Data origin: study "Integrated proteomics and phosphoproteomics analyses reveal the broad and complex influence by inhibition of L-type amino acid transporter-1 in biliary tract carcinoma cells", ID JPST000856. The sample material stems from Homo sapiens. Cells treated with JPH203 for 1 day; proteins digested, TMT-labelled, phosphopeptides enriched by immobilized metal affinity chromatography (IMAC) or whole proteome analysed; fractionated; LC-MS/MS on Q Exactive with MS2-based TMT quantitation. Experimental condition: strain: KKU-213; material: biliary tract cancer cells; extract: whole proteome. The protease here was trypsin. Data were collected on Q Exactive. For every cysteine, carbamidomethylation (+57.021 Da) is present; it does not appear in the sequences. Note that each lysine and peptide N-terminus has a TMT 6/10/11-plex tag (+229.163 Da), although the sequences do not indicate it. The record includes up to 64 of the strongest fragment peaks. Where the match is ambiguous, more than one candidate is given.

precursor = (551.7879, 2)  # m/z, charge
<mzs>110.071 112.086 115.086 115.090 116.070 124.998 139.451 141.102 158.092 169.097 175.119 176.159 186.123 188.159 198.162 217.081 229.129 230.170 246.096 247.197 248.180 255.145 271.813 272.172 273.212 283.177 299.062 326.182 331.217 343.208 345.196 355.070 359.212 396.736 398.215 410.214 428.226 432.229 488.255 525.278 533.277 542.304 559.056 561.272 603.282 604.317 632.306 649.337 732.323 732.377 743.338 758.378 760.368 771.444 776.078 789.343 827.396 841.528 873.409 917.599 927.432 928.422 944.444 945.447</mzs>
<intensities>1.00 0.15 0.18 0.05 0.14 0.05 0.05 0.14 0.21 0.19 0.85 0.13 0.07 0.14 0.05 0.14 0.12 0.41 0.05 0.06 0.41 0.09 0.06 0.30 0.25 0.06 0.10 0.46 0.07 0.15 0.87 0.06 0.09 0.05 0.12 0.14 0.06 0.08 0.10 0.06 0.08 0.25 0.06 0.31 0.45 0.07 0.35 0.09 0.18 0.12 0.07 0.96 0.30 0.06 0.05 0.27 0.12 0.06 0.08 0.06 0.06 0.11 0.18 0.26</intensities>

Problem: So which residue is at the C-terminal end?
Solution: R, arginine.

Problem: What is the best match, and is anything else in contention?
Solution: N(deam)SEAQPAR
Chance of being right: 0.99

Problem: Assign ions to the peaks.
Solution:
mz,ion
112.086,imm R-NH3
141.102,internal PA-CO
158.092,y(1)-NH3
169.097,internal PA
175.119,y(1)
217.081,internal SE
229.129,y(2)-NH3
230.170,intact tag
326.182,y(3)-NH3
343.208,y(3)
345.196,b(1)
432.229,b(2)
525.278,y(5)-NH3
533.277,a(3)
542.304,y(5)
561.272,b(3)
604.317,a(4)
632.306,b(4)
732.377,a(5)
743.338,b(5)-NH3
758.378,y(7)
760.368,b(5)